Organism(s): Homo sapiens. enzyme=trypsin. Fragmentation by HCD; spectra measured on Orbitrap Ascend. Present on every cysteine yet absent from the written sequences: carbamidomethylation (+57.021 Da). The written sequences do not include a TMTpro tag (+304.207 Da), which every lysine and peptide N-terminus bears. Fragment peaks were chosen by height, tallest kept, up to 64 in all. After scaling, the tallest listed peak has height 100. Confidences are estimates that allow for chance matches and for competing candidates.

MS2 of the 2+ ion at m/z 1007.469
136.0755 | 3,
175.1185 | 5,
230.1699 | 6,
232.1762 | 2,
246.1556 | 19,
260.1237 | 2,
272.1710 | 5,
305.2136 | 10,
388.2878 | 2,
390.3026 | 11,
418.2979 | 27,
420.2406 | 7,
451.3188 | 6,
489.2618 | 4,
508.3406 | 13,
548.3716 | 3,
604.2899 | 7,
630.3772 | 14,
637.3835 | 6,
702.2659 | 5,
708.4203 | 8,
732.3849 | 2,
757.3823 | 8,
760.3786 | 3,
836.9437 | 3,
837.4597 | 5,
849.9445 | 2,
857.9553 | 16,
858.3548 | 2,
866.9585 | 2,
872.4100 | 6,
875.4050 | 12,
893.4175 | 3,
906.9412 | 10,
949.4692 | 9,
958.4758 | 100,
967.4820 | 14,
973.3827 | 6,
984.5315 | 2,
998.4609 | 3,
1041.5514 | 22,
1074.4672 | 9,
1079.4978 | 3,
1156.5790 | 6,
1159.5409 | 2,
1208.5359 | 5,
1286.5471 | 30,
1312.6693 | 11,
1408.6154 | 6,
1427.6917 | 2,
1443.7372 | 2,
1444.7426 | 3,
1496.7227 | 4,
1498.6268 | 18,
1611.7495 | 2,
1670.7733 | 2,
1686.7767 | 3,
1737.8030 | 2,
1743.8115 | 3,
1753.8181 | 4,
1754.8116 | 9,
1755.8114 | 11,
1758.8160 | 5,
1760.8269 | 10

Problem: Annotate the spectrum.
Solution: y1 +K = 451.3188 | y2 +G = 508.3406 | y3 +E = 637.3835 | y4 +A = 708.4203 | y5 +E = 837.4597 | y6 +F = 984.5315 | y7 +G = 1041.5514 | y8 +D = 1156.5790 | y10 +GV = 1312.6693 | y11 +D = 1427.6917 | b1 +D = 420.2406 | b3 +S(ph)D = 702.2659 | b5 +GV = 858.3548 | b6 +D = 973.3827 | y12-H3PO4 = 1496.7227 | b2-H3PO4 = 489.2618 | b3-H3PO4 = 604.2899 | b5-H3PO4 = 760.3786 | b6-H3PO4 = 875.4050 | b8-H3PO4 = 1079.4978 | b9-H3PO4 = 1208.5359 | b11-H3PO4 = 1408.6154 | prec-H3PO4^2 = 958.4758 | prec-H2O^2 = 998.4609 | whole tag = 305.2136

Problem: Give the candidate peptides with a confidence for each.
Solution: DS(ph)DGVDGFEAEGK
Match confidence: 99%

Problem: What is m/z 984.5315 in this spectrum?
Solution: Peak at m/z 984.5315, assigned y6: the last 6 residues (FEAEGK), charge 1+.

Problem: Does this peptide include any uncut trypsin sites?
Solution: The peptide contains none.

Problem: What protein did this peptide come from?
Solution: Zinc finger RNA-binding protein (ZFR, Q96KR1), residues 1053 to 1065.